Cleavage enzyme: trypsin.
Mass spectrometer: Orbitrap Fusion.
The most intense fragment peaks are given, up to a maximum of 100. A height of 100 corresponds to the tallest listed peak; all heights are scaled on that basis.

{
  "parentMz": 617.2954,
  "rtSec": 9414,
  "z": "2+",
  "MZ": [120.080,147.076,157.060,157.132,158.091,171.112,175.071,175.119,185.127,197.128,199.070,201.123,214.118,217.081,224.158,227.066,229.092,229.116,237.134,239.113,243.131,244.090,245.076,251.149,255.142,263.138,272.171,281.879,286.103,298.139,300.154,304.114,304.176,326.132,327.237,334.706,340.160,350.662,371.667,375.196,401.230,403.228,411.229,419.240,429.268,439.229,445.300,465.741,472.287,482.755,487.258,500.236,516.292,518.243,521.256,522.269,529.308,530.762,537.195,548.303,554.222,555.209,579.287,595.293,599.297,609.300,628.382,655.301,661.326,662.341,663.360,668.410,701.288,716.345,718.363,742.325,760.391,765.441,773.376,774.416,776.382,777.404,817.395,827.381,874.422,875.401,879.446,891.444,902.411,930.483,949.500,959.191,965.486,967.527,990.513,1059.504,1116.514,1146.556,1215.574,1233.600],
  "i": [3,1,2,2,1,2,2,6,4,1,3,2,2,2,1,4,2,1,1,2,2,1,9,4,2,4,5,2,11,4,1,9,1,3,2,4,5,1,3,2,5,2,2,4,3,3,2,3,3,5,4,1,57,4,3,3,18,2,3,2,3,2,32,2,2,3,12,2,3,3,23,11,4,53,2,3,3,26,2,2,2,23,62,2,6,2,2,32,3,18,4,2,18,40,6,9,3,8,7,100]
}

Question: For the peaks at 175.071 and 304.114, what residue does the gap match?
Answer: Difference 129.043, in line with glutamate (E) (residue mass 129.043).

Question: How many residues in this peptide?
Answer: 11 amino acid residues.

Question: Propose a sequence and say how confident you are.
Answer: SSEITHGFAER
Match confidence: 99%

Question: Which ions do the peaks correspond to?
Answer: 175.119 (y_1 +R) | 375.196 (y_3 +AE) | 522.269 (y_4 +F) | 579.287 (y_5 +G) | 716.345 (y_6 +H) | 817.395 (y_7 +T) | 930.483 (y_8 +I) | 465.741 (y_8(2+)) | 1059.504 (y_9 +E) | 1146.556 (y_10 +S) | 175.071 (b_2 +SS) | 304.114 (b_3 +E) | 518.243 (b_5 +IT) | 655.301 (b_6 +H) | 158.091 (y_1-NH3) | 521.256 (y_9-H2O(2+)) | 157.060 (b_2-H2O) | 286.103 (b_3-H2O) | 500.236 (b_5-H2O) | 147.076 (a_2) | 120.080 (imm F)